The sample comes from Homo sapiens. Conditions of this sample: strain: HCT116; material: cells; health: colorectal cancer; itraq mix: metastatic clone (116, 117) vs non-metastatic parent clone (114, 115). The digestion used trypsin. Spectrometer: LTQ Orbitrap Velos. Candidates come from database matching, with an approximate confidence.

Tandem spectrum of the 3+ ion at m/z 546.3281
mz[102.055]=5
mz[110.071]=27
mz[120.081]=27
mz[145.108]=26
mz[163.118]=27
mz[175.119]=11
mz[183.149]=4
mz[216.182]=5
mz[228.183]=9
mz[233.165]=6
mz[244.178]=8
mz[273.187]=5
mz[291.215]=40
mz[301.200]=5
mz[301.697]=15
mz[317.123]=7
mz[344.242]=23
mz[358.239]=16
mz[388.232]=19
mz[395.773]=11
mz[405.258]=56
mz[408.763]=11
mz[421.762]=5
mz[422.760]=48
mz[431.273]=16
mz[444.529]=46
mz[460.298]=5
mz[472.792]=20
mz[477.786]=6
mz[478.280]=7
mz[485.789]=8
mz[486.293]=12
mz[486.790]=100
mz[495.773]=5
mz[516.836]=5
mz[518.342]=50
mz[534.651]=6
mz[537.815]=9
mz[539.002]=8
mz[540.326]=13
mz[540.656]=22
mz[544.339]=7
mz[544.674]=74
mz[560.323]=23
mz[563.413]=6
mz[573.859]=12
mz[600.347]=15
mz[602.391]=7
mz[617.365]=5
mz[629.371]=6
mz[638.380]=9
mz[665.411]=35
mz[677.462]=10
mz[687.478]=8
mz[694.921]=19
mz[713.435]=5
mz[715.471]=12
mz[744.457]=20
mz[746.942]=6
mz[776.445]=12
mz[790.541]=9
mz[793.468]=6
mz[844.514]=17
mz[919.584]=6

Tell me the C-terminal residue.
Lysine (K)

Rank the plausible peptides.
(itraq4)-K(itraq4)QGLEQFINK(itraq4) [0.99]

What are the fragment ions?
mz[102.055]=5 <imm. E>
mz[110.071]=27 <?>
mz[120.081]=27 <imm. F>
mz[145.108]=26 <cleaved tag>
mz[163.118]=27 <?>
mz[175.119]=11 <?>
mz[183.149]=4 <?>
mz[216.182]=5 <?>
mz[228.183]=9 <?>
mz[233.165]=6 <?>
mz[244.178]=8 <?>
mz[273.187]=5 <b_2²⁺>
mz[291.215]=40 <y_1>
mz[301.200]=5 <?>
mz[301.697]=15 <b_3²⁺>
mz[317.123]=7 <?>
mz[344.242]=23 <?>
mz[358.239]=16 <b_4²⁺>
mz[388.232]=19 <y_2-NH3>
mz[395.773]=11 <?>
mz[405.258]=56 <y_2>
mz[408.763]=11 <?>
mz[421.762]=5 <?>
mz[422.760]=48 <b_5²⁺>
mz[431.273]=16 <?>
mz[444.529]=46 <?>
mz[460.298]=5 <?>
mz[472.792]=20 <?>
mz[477.786]=6 <b_6-H2O²⁺>
mz[478.280]=7 <b_6-NH3²⁺>
mz[485.789]=8 <?>
mz[486.293]=12 <?>
mz[486.790]=100 <b_6²⁺>
mz[495.773]=5 <?>
mz[516.836]=5 <?>
mz[518.342]=50 <y_3>
mz[534.651]=6 <?>
mz[537.815]=9 <?>
mz[539.002]=8 <?>
mz[540.326]=13 <parent-H2O³⁺>
mz[540.656]=22 <parent-NH3³⁺>
mz[544.339]=7 <?>
mz[544.674]=74 <?>
mz[560.323]=23 <b_7²⁺>
mz[563.413]=6 <?>
mz[573.859]=12 <?>
mz[600.347]=15 <?>
mz[602.391]=7 <b_3>
mz[617.365]=5 <?>
mz[629.371]=6 <?>
mz[638.380]=9 <?>
mz[665.411]=35 <y_4>
mz[677.462]=10 <?>
mz[687.478]=8 <a_4>
mz[694.921]=19 <?>
mz[713.435]=5 <?>
mz[715.471]=12 <b_4>
mz[744.457]=20 <?>
mz[746.942]=6 <?>
mz[776.445]=12 <y_5-NH3>
mz[790.541]=9 <?>
mz[793.468]=6 <y_5>
mz[844.514]=17 <b_5>
mz[919.584]=6 <?>

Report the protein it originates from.
Sorting nexin-3 (SNX3, O60493), residues 119 to 128.